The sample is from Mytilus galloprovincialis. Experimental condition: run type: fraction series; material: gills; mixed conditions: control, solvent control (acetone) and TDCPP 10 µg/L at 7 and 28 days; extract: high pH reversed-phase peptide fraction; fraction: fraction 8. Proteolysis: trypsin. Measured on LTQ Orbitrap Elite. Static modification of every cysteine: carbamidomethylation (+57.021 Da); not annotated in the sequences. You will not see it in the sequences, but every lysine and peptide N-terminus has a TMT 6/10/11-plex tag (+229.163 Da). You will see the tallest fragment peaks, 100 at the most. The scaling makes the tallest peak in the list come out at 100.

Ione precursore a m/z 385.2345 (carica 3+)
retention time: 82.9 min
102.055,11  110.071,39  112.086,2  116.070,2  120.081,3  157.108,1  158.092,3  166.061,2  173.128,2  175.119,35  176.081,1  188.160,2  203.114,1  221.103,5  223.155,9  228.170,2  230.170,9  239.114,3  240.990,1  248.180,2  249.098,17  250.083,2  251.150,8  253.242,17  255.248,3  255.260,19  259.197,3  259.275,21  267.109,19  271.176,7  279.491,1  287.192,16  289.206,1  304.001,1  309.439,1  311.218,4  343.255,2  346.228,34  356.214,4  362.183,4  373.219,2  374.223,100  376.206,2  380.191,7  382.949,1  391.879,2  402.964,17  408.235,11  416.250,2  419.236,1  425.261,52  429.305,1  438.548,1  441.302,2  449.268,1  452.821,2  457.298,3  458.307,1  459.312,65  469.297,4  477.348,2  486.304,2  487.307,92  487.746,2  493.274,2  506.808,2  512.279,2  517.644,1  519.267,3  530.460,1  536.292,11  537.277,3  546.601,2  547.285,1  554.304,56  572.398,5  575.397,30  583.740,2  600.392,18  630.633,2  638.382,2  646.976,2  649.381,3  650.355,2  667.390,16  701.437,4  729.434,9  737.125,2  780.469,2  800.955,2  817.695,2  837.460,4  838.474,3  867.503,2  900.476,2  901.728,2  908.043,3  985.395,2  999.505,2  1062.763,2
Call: GSLLEHLR, 99%
Explained intensity: 76%
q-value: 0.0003
Precursor neutral mass: 1152.682 Da
Order not fixed by the main ion series: H6-L7
Fragment assignments: y1 175.119, y3 425.261, y4 554.304, y5 667.390, y6 780.469, y7 867.503, b1 287.192, b2 374.223, b3 487.307, b4 600.392, b5 729.434, y1-18 157.108, y1-17 158.092, y2-17 271.176, y3-17 408.235, y4-18 536.292, y4-17 537.277, y5-18 649.381, y5-17 650.355, b2-18 356.214, b3-18 469.297, a1 259.197, a2 346.228, a3 459.312, a4 572.398, a5 701.437, internal HL-28 223.155, internal EH-28 239.114, internal EH-18 249.098, internal HL 251.150, internal EH 267.109, internal LEH-18 362.183, internal LEH 380.191, internal LLEH 493.274, immonium E 102.055, immonium H 110.071, immonium R-17 112.086, tag ion 230.170